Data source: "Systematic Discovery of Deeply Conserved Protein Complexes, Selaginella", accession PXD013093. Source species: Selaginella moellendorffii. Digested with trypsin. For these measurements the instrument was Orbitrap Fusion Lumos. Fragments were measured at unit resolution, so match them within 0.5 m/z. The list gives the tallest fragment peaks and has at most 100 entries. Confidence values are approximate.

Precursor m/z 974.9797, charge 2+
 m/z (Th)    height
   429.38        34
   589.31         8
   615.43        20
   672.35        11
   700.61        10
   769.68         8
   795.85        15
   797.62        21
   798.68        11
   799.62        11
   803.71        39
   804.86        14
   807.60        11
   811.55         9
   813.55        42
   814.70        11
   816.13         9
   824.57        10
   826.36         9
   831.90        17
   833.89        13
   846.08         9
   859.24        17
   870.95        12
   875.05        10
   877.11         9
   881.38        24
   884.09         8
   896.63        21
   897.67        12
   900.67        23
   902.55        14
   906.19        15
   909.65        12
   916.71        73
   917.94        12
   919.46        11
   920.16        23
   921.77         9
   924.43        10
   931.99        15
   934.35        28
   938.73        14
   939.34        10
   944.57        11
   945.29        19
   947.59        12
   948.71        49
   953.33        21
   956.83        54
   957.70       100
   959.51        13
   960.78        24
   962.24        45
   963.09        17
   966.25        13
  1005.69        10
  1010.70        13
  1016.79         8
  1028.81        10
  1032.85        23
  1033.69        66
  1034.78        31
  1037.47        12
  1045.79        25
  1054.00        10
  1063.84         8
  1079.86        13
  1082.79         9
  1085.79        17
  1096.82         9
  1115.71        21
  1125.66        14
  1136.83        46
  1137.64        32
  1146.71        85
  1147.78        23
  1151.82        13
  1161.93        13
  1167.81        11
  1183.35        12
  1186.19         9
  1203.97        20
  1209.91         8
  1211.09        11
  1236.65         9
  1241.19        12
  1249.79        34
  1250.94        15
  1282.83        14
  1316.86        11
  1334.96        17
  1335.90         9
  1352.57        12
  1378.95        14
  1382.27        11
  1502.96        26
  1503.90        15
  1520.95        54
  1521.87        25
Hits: {"ALEQEEIGYLSTWPEAL": "99%"}
Modified residues: none; Matched intensity: 36%; Backbone bonds with an ion: 8 of 16; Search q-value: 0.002; Precursor neutral mass: 1947.945 Da; Peptide ends: one end was not made by the enzyme; Order not shown by the fragments: A1-E5, S11-T12, P14-L17
Annotation:
429.38 → y4+
615.43 → y5+
700.61 → b6+
803.71 → y7+
804.86 → y7+ isotope
813.55 → b7+
814.70 → b7+ isotope
916.71 → y8+
966.25 → precursor-H2O++
1033.69 → b9+
1034.78 → b9+ isotope
1079.86 → y9+
1136.83 → y10+
1137.64 → y10+ isotope
1146.71 → b10+
1147.78 → b10+ isotope
1249.79 → y11+
1250.94 → y11+ isotope
1316.86 → b12-H2O+
1378.95 → y12+
1520.95 → b13+
1521.87 → b13+ isotope